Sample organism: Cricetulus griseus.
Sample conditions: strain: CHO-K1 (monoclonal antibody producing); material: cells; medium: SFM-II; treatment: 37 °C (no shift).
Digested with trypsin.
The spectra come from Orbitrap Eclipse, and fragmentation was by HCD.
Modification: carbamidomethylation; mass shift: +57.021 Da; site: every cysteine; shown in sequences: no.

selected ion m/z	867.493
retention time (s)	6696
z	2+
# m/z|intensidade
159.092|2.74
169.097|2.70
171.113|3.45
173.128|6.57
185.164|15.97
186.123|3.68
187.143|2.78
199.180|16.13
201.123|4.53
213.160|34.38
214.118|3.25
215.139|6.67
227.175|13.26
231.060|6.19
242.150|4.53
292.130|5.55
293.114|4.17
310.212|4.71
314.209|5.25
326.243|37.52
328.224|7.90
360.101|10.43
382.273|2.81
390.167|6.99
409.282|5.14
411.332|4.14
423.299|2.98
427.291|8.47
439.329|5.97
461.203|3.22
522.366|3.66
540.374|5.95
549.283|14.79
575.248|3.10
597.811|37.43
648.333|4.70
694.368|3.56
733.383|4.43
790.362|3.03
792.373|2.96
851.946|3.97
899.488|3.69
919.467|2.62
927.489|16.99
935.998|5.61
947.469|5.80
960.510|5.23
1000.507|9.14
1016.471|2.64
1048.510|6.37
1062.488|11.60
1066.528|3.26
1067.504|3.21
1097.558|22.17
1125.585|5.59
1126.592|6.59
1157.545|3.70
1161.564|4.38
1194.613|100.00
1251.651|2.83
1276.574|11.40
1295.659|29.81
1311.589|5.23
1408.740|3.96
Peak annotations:
1000.51 → y9
1097.56 → y10
549.28 → y10^2+
1194.61 → y11
597.81 → y11^2+
1295.66 → y12
648.33 → y12^2+
1408.74 → y13
213.16 → b2
326.24 → b3
439.33 → b4
540.37 → b5
522.37 → b5-18
185.16 → a2
411.33 → a4
171.11 → int. LG
187.14 → int. IT-28
199.18 → int. IL-28
215.14 → int. IT
227.18 → int. IL
310.21 → int. LIT-18
328.22 → int. LIT
159.09 → imm(W)
Peptide: VILITPPPLGEAAWEK (90%)
PTMs: none; Formula: C83H132N18O22; Matched intensity: 64%; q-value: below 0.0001; Measured neutral mass: 1732.971 Da; Order not shown by the fragments: V1-I2, P8-K16